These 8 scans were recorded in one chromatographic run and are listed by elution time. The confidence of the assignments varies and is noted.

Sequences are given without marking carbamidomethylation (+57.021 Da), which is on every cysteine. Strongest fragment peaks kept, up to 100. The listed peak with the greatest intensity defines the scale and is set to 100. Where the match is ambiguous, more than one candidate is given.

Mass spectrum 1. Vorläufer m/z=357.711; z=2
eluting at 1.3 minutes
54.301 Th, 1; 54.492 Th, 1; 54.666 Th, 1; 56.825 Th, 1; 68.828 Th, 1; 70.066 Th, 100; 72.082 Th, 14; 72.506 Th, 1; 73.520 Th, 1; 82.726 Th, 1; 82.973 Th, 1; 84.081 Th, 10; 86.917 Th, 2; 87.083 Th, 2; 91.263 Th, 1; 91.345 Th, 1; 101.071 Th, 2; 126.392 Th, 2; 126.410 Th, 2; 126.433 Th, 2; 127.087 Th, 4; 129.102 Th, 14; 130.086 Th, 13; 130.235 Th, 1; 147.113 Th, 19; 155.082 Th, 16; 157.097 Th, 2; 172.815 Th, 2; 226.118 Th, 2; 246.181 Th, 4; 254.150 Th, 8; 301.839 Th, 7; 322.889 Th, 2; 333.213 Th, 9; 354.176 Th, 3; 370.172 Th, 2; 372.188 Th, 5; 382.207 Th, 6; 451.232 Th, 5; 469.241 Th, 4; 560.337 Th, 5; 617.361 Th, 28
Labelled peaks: no assignments
Putative IDs: not identified

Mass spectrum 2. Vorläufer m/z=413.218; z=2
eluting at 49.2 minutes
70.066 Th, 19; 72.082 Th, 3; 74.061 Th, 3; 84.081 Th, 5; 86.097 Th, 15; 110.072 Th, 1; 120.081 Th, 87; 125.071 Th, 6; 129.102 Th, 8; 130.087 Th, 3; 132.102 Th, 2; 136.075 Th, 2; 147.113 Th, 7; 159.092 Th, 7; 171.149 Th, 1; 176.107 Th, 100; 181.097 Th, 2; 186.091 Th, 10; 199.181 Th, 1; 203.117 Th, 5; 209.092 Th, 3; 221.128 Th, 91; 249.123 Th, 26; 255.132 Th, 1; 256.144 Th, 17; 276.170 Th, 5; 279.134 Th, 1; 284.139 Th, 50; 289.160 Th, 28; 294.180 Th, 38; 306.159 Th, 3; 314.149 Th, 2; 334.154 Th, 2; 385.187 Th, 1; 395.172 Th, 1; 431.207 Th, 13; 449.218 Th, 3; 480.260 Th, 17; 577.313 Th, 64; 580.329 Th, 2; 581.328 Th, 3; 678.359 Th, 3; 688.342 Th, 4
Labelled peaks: no assignments
Putative IDs: no peptide assigned

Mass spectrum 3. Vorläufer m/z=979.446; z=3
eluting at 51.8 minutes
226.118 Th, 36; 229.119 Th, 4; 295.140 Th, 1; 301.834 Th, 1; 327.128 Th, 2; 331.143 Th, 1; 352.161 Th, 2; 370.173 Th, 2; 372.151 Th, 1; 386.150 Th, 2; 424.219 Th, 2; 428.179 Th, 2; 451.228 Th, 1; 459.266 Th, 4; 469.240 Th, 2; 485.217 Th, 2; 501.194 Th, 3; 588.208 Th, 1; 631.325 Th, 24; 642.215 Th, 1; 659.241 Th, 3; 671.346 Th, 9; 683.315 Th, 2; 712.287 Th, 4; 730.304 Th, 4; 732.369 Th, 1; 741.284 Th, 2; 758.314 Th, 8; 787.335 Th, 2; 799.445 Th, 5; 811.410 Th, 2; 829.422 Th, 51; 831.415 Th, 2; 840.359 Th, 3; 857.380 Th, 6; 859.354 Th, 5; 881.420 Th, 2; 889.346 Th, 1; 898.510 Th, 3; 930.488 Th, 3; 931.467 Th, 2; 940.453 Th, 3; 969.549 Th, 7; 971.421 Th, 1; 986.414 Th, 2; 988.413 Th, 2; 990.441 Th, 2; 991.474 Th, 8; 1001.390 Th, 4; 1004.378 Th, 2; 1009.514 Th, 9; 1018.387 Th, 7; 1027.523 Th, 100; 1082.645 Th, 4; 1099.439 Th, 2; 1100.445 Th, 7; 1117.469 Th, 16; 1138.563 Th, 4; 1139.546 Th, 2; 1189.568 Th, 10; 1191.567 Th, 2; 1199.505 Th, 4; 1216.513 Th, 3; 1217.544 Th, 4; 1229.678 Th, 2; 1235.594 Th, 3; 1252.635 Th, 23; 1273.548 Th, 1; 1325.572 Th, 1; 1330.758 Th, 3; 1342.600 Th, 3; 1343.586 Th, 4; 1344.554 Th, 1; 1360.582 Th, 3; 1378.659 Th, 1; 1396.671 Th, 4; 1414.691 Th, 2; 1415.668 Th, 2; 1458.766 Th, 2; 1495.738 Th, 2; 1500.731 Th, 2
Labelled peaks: no assignments
Putative IDs: no confident match

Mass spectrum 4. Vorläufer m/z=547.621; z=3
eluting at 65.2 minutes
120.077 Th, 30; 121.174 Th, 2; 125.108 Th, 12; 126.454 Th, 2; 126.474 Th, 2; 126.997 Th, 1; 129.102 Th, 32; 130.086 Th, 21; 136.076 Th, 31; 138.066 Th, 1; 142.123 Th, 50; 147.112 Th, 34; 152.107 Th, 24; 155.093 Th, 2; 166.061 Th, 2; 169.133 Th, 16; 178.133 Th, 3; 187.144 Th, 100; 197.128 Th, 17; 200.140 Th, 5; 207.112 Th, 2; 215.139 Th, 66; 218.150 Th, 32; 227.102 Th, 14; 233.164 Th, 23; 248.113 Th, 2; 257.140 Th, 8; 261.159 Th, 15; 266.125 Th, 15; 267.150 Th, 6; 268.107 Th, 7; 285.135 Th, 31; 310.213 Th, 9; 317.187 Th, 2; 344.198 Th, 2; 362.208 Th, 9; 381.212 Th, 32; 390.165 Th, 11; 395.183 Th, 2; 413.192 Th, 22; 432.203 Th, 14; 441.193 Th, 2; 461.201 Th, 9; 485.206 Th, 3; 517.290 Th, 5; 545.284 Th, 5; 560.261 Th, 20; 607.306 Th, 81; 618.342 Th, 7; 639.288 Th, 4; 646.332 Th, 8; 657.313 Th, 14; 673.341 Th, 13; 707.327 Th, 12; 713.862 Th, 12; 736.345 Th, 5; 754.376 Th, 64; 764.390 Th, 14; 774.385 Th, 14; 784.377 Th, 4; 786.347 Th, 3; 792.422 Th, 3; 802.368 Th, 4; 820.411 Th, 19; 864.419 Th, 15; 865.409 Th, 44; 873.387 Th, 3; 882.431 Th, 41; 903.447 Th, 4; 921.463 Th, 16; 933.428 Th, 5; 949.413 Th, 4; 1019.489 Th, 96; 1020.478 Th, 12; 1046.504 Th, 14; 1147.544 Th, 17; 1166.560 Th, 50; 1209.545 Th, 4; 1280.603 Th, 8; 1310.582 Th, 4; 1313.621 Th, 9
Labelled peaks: no assignments
Putative IDs: no reliable match

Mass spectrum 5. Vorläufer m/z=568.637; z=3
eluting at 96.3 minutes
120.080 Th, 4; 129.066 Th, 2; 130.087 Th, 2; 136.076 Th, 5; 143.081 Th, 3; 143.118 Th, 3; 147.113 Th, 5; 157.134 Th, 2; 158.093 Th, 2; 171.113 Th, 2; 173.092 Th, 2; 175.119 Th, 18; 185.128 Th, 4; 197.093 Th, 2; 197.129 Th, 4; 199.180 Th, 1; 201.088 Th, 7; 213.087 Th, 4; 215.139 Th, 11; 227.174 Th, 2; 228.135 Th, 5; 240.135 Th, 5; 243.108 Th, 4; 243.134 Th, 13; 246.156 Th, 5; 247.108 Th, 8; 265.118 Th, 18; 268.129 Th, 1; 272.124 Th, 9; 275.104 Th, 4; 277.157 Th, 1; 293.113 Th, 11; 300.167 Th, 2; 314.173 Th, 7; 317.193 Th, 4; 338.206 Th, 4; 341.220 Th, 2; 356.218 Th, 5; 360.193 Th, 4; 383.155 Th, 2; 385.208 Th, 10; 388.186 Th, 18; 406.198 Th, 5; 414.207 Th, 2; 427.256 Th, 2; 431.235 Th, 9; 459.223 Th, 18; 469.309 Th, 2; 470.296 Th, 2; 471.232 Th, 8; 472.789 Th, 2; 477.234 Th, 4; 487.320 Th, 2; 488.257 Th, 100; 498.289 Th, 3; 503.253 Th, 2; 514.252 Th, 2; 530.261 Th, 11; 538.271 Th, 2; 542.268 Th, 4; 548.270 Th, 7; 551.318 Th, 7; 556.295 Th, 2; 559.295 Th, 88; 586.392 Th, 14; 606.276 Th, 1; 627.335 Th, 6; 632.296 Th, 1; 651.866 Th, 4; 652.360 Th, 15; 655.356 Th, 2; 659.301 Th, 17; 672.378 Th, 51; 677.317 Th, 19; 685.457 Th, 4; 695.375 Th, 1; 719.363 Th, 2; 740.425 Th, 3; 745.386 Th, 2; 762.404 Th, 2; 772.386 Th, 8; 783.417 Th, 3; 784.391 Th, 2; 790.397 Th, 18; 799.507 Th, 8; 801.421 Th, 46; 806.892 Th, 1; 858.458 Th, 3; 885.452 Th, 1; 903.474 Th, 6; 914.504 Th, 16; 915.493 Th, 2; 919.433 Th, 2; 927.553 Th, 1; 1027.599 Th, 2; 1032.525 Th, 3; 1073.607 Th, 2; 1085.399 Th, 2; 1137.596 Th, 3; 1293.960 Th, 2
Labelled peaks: no assignments
Putative IDs: no reliable match

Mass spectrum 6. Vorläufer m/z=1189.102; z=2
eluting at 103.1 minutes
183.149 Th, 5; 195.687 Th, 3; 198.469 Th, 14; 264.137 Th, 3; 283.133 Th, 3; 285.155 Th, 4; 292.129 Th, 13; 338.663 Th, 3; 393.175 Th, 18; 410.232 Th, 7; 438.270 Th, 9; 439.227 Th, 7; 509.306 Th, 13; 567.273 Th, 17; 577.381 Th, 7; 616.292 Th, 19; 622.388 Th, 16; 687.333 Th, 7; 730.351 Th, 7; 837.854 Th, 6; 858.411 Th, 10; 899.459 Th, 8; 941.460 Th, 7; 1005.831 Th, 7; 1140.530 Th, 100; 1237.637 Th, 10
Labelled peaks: no assignments
Putative IDs: no peptide assigned

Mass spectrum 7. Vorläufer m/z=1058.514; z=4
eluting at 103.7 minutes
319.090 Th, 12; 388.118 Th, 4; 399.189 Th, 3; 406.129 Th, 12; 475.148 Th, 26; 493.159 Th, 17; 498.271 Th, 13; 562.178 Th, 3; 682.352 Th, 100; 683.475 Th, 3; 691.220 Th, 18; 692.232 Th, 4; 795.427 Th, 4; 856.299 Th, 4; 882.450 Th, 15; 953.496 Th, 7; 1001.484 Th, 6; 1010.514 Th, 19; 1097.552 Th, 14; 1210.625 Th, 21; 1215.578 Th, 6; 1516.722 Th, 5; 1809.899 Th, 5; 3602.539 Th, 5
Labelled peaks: no assignments
Putative IDs: unidentified

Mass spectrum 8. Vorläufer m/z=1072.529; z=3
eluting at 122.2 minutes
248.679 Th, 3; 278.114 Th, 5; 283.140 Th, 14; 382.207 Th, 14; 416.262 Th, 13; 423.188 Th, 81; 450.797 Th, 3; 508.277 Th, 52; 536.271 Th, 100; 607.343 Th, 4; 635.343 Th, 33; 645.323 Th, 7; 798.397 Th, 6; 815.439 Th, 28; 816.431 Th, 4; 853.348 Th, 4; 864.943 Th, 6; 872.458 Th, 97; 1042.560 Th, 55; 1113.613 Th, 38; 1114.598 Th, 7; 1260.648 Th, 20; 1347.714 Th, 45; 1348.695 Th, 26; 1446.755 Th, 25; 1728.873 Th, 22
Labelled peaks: no assignments
Putative IDs: unidentified

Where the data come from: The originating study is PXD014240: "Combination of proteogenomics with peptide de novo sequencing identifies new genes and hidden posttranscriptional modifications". The sample comes from Sordaria macrospora. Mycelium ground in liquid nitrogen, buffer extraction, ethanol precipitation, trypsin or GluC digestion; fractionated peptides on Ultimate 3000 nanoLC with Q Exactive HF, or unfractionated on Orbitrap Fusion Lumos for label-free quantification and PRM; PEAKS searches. Experimental condition: strain: R19027 (wild type); genotype: wild type; genome: PRJNA391581; material: mycelium; time: 7 days; medium: BMM liquid medium; method: trypsin digestion, pH 8. The sample was digested using trypsin.